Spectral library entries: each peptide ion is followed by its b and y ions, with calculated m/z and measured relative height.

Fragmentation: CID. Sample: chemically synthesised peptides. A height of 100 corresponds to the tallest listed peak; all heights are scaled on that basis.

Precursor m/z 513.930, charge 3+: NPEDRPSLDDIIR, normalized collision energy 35
{175.119, 4} "y1", {212.103, 8} "b2", {288.203, 21} "y2", {316.174, 12} "y5^2"
{341.146, 4} "b3", {372.716, 4} "y6^2", {401.287, 25} "y3", {455.225, 8} "b8^2"
{464.759, 12} "y8^2", {542.809, 17} "y9^2", {570.252, 8} "b10^2", {600.323, 71} "y10^2"
{631.341, 38} "y5", {664.844, 100} "y11^2", {713.370, 25} "y12^2"

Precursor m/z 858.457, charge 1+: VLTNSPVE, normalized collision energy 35
{247.129, 3} "y2", {314.207, 4} "b3", {344.182, 100} "y3", {428.250, 4} "b4"
{431.214, 58} "y4", {515.282, 76} "b5", {545.257, 29} "y5", {612.335, 8} "b6"
{646.304, 66} "y6", {711.404, 75} "b7", {759.388, 9} "y7"

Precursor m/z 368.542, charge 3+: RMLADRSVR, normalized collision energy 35
{175.119, 16} "y1", {201.120, 3} "b3^2", {259.164, 100} "y4^2", {274.187, 5} "y2"
{288.149, 6} "b2", {316.677, 2} "y5^2", {352.196, 4} "y6^2", {361.219, 18} "y3"
{372.203, 4} "b6^2", {401.233, 17} "b3", {408.738, 9} "y7^2", {415.719, 10} "b7^2"
{465.253, 18} "b8^2", {472.270, 9} "b4", {474.258, 36} "y8^2", {517.320, 2} "y4"
{587.297, 34} "b5"

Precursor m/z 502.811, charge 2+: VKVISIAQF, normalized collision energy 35
{166.086, 11} "y1", {220.665, 2} "b4^2", {228.171, 11} "b2", {294.145, 11} "y2"
{327.239, 7} "b3", {356.242, 5} "b7^2", {365.182, 41} "y3", {420.271, 14} "b8^2"
{440.323, 100} "b4", {453.276, 12} "y8^2", {478.266, 57} "y4", {527.355, 12} "b5"
{565.298, 89} "y5", {640.439, 71} "b6", {678.382, 12} "y6", {711.476, 21} "b7"
{777.451, 21} "y7", {839.535, 43} "b8"

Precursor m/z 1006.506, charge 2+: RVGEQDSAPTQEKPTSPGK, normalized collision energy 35
{301.187, 7} "y3", {388.219, 8} "y4", {442.241, 10} "b4", {489.267, 2} "y5"
{570.299, 5} "b5", {586.320, 53} "y6", {685.326, 88} "b6", {714.414, 19} "y7"
{762.376, 1} "b14^2", {772.358, 10} "b7", {843.396, 53} "b8", {856.416, 8} "b16^2"
{878.921, 2} "y17^2", {904.942, 2} "b17^2", {928.455, 1} "y18^2", {933.453, 7} "b18^2"
{940.448, 4} "b9", {971.516, 2} "y9", {1041.496, 11} "b10", {1072.563, 2} "y10"
{1169.555, 38} "b11", {1240.653, 5} "y12", {1298.597, 49} "b12", {1327.685, 51} "y13"
{1426.692, 100} "b13", {1442.712, 2} "y14", {1570.771, 3} "y15", {1624.792, 2} "b15"
{1711.825, 5} "b16", {1756.835, 2} "y17", {1855.903, 1} "y18"

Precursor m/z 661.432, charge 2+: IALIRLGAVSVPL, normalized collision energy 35
{229.155, 40} "y2", {328.223, 3} "y3", {415.255, 3} "y4", {497.824, 3} "b10^2"
{514.324, 2} "y5", {547.358, 9} "b11^2", {567.398, 3} "b5", {569.371, 2} "y11^2"
{585.361, 2} "y6", {595.885, 2} "b12^2", {604.890, 2} "y12^2", {680.482, 2} "b6"
{737.503, 3} "b7", {755.466, 1} "y8", {808.540, 4} "b8", {907.609, 21} "b9"
{911.567, 2} "y9", {994.641, 7} "b10", {1024.651, 2} "y10", {1093.709, 100} "b11"

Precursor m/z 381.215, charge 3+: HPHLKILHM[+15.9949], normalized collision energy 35
{166.053, 25} "y1", {235.119, 49} "b2", {243.135, 1} "b4^2", {265.144, 4} "y4^2"
{303.112, 11} "y2", {307.182, 18} "b5^2", {329.191, 7} "y5^2", {363.724, 10} "b6^2"
{372.178, 15} "b3", {416.196, 11} "y3", {420.266, 12} "b7^2", {454.263, 26} "y7^2"
{485.262, 7} "b4", {488.796, 26} "b8^2", {502.789, 100} "y8^2", {529.280, 24} "y4"
{657.375, 7} "y5", {770.459, 4} "y6", {839.525, 3} "b7"

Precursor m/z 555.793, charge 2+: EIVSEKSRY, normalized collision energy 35
{182.081, 13} "y1", {243.134, 23} "b2", {277.158, 1} "y4^2", {338.182, 7} "y2"
{341.680, 2} "y5^2", {342.202, 5} "b3", {343.690, 1} "b6^2", {385.196, 34} "y6^2"
{425.214, 48} "y3", {429.234, 3} "b4", {434.730, 100} "y7^2", {465.256, 77} "b8^2"
{491.272, 29} "y8^2", {682.352, 33} "y5", {686.372, 3} "b6", {769.384, 84} "y6"
{773.404, 2} "b7", {868.452, 44} "y7", {929.505, 5} "b8"

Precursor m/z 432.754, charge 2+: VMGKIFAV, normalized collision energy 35
{189.123, 2} "y2", {231.116, 22} "b2", {336.192, 1} "y3", {374.215, 7} "b7^2"
{383.220, 4} "y7^2", {416.233, 1} "b4", {529.317, 1} "b5", {634.392, 100} "y6"
{676.385, 4} "b6", {747.422, 12} "b7", {765.433, 10} "y7"